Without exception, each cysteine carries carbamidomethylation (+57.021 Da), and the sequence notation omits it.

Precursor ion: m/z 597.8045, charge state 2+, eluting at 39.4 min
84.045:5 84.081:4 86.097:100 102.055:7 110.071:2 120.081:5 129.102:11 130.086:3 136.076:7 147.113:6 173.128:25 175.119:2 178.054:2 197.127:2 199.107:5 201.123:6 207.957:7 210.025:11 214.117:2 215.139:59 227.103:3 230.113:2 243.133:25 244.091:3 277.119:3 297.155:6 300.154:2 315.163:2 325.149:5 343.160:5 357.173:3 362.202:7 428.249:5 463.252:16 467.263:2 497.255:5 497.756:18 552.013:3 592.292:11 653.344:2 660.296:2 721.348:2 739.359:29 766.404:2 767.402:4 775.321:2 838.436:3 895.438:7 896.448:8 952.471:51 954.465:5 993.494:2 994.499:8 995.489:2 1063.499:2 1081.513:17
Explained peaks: 84.05 imm. E-H2O, 84.08 imm. K-NH3, 86.10 imm. L/I, 102.06 imm. E, 120.08 imm. F, 129.10 y1-H2O, 130.09 y1-NH3, 147.11 y1, 201.12 y2-NH3, 214.12 internal GGV, 215.14 a2, 243.13 b2, 244.09 internal EGG, 277.12 internal FE, 300.15 b3, 343.16 internal EGGV, 357.17 b4, 362.20 y4, 463.25 y5, 592.29 y6, 721.35 y7-H2O, 739.36 y7, 838.44 y8, 952.47 y10, 1063.50 y11-H2O, 1081.51 y11
Suggested sequence: IEGGVFETSGAK 99%
PTMs: none
Elemental formula: C52H83N13O19
Monoisotopic mass: 1193.5928 Da
Explained intensity: 71%
Cleavages seen: 9 of 11
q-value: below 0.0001
Protein: WXG100 family type VII secretion target (RAM_03740, A0A9R0U677)
Protein positions: 808-819
Stretches of unproven order: S9-A11

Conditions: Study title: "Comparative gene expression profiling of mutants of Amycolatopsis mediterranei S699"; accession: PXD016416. Taxonomy: Amycolatopsis mediterranei S699. Proteolysis: trypsin. The mass spectrometer was Q Exactive.